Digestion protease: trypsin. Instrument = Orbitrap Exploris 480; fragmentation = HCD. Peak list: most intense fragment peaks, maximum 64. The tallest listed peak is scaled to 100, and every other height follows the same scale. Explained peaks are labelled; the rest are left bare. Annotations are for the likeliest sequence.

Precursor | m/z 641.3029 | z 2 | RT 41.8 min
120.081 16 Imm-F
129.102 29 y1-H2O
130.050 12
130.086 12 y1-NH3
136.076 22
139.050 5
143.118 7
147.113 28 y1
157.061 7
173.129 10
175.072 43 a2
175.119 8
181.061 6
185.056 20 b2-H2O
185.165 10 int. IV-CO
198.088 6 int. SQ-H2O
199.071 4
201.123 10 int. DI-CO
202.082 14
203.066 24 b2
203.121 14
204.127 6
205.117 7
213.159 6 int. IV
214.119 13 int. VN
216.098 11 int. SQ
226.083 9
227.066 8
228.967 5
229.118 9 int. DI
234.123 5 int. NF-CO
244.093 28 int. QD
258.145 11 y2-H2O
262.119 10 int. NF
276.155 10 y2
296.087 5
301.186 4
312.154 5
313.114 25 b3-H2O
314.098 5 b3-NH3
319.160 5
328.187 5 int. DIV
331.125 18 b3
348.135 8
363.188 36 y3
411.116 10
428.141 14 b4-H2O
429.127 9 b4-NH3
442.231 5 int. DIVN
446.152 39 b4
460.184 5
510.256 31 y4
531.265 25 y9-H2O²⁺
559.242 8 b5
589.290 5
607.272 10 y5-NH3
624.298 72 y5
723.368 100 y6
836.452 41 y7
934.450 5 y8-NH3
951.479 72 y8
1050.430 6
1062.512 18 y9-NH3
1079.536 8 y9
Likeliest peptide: DSQDIVNFSEK (99%)
Molecular formula: C54H84N14O22 | Error: +2.2 ppm | Cleavages seen: 9 of 10 | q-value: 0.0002 | Measured neutral mass: 1280.591 Da | Residues the ladder does not order: D1-S2